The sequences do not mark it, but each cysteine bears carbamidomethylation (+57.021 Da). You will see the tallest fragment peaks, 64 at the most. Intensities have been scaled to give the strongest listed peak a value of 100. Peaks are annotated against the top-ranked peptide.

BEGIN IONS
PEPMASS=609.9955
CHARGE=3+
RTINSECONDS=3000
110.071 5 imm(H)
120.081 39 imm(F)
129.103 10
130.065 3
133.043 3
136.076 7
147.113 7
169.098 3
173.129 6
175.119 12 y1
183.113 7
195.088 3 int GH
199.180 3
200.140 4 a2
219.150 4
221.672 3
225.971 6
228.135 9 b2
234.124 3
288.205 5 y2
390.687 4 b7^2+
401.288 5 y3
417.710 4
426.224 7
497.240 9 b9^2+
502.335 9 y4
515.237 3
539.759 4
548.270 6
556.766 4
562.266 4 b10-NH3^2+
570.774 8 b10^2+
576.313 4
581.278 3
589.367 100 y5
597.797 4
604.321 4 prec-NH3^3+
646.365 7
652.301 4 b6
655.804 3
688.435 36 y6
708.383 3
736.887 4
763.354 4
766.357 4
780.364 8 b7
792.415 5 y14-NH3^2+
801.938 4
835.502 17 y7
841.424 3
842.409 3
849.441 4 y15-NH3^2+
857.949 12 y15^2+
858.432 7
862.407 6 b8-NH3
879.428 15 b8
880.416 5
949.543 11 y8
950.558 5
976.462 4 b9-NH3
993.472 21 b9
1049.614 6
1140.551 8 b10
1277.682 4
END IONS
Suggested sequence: LNEGHTQVNFVSTLLR, 99%
Formula: C80H130N24O25
Calculated mass: 1826.9639 Da
Precursor error: +0.4 ppm
Explained intensity: 69%
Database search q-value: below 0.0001

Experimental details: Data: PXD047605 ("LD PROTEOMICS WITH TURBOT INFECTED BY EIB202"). Sample organism: Scophthalmus maximus. Conditions of this sample: material: liver lipid droplets; time: 48 hours post-injection; treatment: PBS injection (control). The peptides result from digestion with trypsin. Setup: Q Exactive HF, HCD.